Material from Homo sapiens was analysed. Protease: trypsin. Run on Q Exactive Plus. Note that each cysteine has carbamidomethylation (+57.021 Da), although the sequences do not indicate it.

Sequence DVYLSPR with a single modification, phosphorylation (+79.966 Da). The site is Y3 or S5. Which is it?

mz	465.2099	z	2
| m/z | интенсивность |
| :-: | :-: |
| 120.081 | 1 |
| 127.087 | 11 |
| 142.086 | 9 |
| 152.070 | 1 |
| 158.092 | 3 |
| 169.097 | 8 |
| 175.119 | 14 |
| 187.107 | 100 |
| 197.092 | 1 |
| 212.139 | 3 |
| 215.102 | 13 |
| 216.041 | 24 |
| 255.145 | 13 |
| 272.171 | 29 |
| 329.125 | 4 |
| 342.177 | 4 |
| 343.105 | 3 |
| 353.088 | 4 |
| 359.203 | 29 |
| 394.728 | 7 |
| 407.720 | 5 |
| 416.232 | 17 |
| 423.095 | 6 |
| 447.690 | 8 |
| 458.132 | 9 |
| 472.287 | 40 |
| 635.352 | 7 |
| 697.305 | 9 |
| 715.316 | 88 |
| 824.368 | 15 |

Position of the modification: Y3. Written out: DVY[+79.9663]LSPR. Take y3 at 359.203, b3 at 458.132 and y4 at 472.287: this evidence fits Y3 and not S5.

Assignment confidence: confident, 99%
Assigned peaks: 158.09 is y1-NH3; 175.12 is y1; 187.11 is a2; 197.09 is b2-H2O; 215.10 is b2; 216.04 is imm Y(ph); 255.15 is y2-NH3; 272.17 is y2; 342.18 is y3-NH3; 343.11 is VY[+79.9663] internal; 359.20 is y3; 458.13 is b3; 472.29 is y4; 697.31 is y5-H2O; 715.32 is y5